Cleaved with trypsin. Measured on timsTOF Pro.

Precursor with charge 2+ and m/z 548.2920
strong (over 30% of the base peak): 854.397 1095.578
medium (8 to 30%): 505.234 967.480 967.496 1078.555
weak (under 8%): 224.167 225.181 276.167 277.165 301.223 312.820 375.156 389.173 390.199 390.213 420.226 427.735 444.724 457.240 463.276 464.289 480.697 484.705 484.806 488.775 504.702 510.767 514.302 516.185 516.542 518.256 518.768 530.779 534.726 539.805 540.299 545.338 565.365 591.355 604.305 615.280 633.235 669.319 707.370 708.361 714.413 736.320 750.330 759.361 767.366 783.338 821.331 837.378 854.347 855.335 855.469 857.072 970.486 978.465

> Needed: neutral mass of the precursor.
1094.569 Da, i.e. (m/z − 1.00728) × 2.

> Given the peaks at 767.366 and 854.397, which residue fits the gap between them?
The gap equals 87.031 and corresponds to serine (S), which has a residue mass of 87.032.

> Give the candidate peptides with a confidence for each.
KLSYVDQSR, 99%

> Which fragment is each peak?
1095.578: precursor; 854.397: y7; 967.480: y8; 505.234: y4; 604.305: y5; 767.366: y6; 390.213: y3; 301.223: a3; 591.355: b5; 837.378: y7-NH3

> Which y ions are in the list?
y3, y4, y5, y6, y7 and y8.

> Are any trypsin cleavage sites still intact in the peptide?
The sequence shows 1: after K1.

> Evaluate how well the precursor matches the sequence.
Using the theoretical m/z of 548.2933, one obtains an error of -2.3 ppm.